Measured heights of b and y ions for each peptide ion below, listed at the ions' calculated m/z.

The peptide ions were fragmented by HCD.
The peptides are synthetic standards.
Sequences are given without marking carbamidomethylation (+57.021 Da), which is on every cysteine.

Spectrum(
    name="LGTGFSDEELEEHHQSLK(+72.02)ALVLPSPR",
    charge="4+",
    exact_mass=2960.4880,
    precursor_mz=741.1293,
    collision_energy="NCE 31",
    mz=np.array([171.113, 175.119, 228.632, 272.160, 285.174, 329.182, 359.204, 389.248, 391.250, 456.257, 476.250, 552.318, 569.341, 595.332, 599.596, 638.346, 668.409, 678.309, 703.996, 727.675, 759.444, 762.069, 781.493, 791.344, 800.412, 829.422, 852.530, 855.374, 878.445, 892.494, 897.448, 897.452, 898.890, 950.142, 955.432, 957.016, 1013.558, 1049.479, 1052.646, 1055.490, 1091.008, 1142.600, 1147.550, 1165.730, 1197.085, 1200.114, 1243.630, 1252.762, 1581.682]),
    relInt=np.array([16, 9, 18, 12, 10, 5, 4, 1, 1, 100, 2, 1, 53, 1, 1, 1, 37, 2, 2, 2, 1, 2, 12, 1, 2, 1, 17, 2, 4, 1, 4, 4, 4, 4, 10, 2, 5, 1, 4, 13, 22, 1, 10, 1, 2, 1, 1, 1, 1]),
    label=["b2", "y1", "y4^2", "b3", "y5^2", "b4", "y3", "y10^3", "y7^2", "y4", "b5", "y14^3", "y5", "y15^3", "b16^3", "y16^3", "y6", "b7", "b18^3", "b19^3", "y13^2", "y19^3", "y7", "b14^2", "y20^3", "y21^3", "y8", "b15^2", "y22^3", "y15^2", "b24^3", "y23^3", "b16^2", "y25^3", "b17^2", "y16^2", "y17^2", "b10", "y9", "b18^2", "b19^2", "y19^2", "b20^2", "y10", "b21^2", "y20^2", "y21^2", "y11", "b14"]
)

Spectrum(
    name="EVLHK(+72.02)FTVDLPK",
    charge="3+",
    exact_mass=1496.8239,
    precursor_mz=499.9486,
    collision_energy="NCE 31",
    mz=np.array([147.113, 229.118, 244.166, 286.176, 336.700, 340.192, 342.202, 357.250, 472.277, 510.292, 571.298, 571.345, 578.822, 627.840, 635.364, 672.393, 676.366, 679.377, 684.898, 819.461, 826.446, 927.493, 1019.577, 1026.562]),
    relInt=np.array([20, 6, 100, 3, 1, 1, 2, 17, 43, 1, 1, 28, 12, 1, 9, 26, 1, 1, 1, 4, 1, 1, 6, 1]),
    label=["y1", "b2", "y2", "y5^2", "y6^2", "b5^2", "b3", "y3", "y4", "y8^2", "b9^2", "y5", "y9^2", "b10^2", "y10^2", "y6", "b11^2", "b5", "y11^2", "y7", "b6", "b7", "y8", "b8"]
)

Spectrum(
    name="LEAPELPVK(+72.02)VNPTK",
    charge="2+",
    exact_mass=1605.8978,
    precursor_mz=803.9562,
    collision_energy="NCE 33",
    mz=np.array([147.113, 243.134, 248.160, 314.171, 345.213, 411.224, 459.256, 477.785, 534.327, 540.266, 558.325, 647.374, 653.350, 682.893, 758.441, 954.562, 1067.646, 1196.688, 1293.741, 1364.778]),
    relInt=np.array([10, 35, 2, 9, 12, 4, 16, 10, 5, 3, 9, 11, 3, 1, 10, 100, 19, 9, 24, 6]),
    label=["y1", "b2", "y2", "b3", "y3", "b4", "y4", "y8^2", "y9^2", "b5", "y5", "y11^2", "b6", "y12^2", "y6", "y8", "y9", "y10", "y11", "y12"]
)

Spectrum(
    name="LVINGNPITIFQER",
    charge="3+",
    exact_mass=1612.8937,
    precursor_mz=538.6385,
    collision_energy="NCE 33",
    mz=np.array([175.119, 213.160, 290.148, 304.162, 326.244, 346.690, 397.214, 432.220, 440.287, 497.308, 502.282, 579.289, 611.351, 692.373, 708.404, 793.420, 821.488, 906.504, 922.536, 1003.557, 1117.600, 1174.621, 1288.664]),
    relInt=np.array([8, 16, 1, 2, 2, 1, 1, 8, 2, 3, 2, 32, 24, 21, 3, 100, 1, 3, 1, 12, 1, 2, 1]),
    label=["y1", "b2", "y4^2", "y2", "b3", "y5^2", "y6^2", "y3", "b4", "b5", "y8^2", "y4", "b6", "y5", "b7", "y6", "b8", "y7", "b9", "y8", "y9", "y10", "y11"]
)

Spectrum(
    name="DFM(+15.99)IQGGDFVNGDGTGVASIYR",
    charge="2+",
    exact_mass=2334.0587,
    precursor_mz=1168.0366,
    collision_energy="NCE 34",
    mz=np.array([175.119, 263.103, 338.182, 410.138, 523.222, 538.298, 609.336, 765.425, 923.495, 1038.521, 1095.543, 1209.586, 1308.654, 1455.723, 1627.771, 1684.792]),
    relInt=np.array([38, 12, 21, 100, 8, 25, 23, 15, 60, 6, 27, 36, 12, 21, 9, 23]),
    label=["y1", "b2", "y2", "b3", "b4", "y4", "y5", "y7", "y9", "y10", "y11", "y12", "y13", "y14", "y16", "y17"]
)

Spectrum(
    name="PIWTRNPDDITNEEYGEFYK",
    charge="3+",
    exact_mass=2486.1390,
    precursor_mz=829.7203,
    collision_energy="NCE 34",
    mz=np.array([147.113, 211.144, 310.176, 384.711, 397.223, 457.245, 490.751, 498.271, 548.265, 586.287, 604.807, 643.309, 654.372, 768.415, 776.873, 806.372, 841.394, 917.394, 935.415, 980.495, 995.445, 1045.969, 1064.457, 1095.522, 1139.008, 1178.500, 1195.550, 1208.606, 1279.548, 1309.654, 1392.632, 1681.782]),
    relInt=np.array([32, 56, 49, 3, 11, 46, 8, 5, 69, 13, 6, 41, 9, 17, 4, 27, 10, 12, 34, 17, 4, 4, 24, 100, 37, 37, 15, 23, 40, 11, 10, 10]),
    label=["y1", "b2", "y2", "b6^2", "b3", "y3", "b8^2", "b4", "b9^2", "y4", "b10^2", "y5", "b5", "b6", "b13^2", "y6", "b14^2", "y15^2", "y7", "b8", "y16^2", "y17^2", "y8", "b9", "y18^2", "y9", "y19^2", "b10", "y10", "b11", "y11", "b14"]
)

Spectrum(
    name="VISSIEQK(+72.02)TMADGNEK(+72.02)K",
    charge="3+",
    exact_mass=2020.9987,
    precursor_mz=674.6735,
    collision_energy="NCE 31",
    mz=np.array([147.113, 213.160, 295.661, 300.192, 324.172, 347.229, 381.685, 387.224, 417.204, 476.271, 479.266, 482.724, 500.308, 529.790, 533.248, 590.314, 595.310, 629.350, 633.306, 647.336, 757.409, 762.363, 773.875, 818.398, 833.400, 905.430, 957.525, 964.440, 1058.573, 1065.488, 1189.613, 1265.604]),
    relInt=np.array([27, 95, 1, 14, 1, 35, 1, 4, 17, 13, 4, 5, 10, 7, 2, 20, 1, 10, 14, 77, 13, 81, 1, 1, 100, 1, 6, 57, 5, 42, 1, 14]),
    label=["y1", "b2", "y4^2", "b3", "y5^2", "y2", "y6^2", "b4", "y7^2", "y3", "b8^2", "y8^2", "b5", "b9^2", "y9^2", "y4", "b10^2", "b6", "y10^2", "y5", "b7", "y6", "b14^2", "y13^2", "y7", "y15^2", "b8", "y8", "b9", "y9", "b10", "y10"]
)